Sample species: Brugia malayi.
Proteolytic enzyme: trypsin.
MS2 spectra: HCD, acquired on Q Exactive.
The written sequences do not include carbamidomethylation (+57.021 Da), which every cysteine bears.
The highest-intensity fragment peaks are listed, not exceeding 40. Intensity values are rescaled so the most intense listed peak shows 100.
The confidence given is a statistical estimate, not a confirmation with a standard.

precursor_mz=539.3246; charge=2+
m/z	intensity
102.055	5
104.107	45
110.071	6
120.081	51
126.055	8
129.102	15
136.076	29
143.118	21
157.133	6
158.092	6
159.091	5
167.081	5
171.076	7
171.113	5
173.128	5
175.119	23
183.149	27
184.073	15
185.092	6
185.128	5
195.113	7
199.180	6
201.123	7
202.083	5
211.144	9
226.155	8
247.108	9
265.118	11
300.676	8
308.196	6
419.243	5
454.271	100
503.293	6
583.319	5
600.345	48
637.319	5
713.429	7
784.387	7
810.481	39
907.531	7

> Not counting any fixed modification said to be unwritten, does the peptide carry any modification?
No, there is none to report.

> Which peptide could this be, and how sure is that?
GLPPLPSLQR
Posterior probability: 0.99

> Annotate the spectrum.
y8 2+ = 454.271, y5 = 600.345, y7 = 810.481, internal-LP-CO = 183.149, y1 = 175.119, a2 = 143.118, internal-LP = 211.144, y5 2+ = 300.676, internal-PP = 195.113, y6 = 713.429, y8 = 907.531, internal-SL = 201.123, y4 = 503.293, internal-PS = 185.092, internal-LPP = 308.196, y1-NH3 = 158.092, internal-SL-CO = 173.128, internal-PS-H2O = 167.081, b2 = 171.113, y5-NH3 = 583.319

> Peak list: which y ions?
y1, y4, y5, y6, y7 and y8.

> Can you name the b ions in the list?
b2.

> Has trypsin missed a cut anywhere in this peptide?
None present.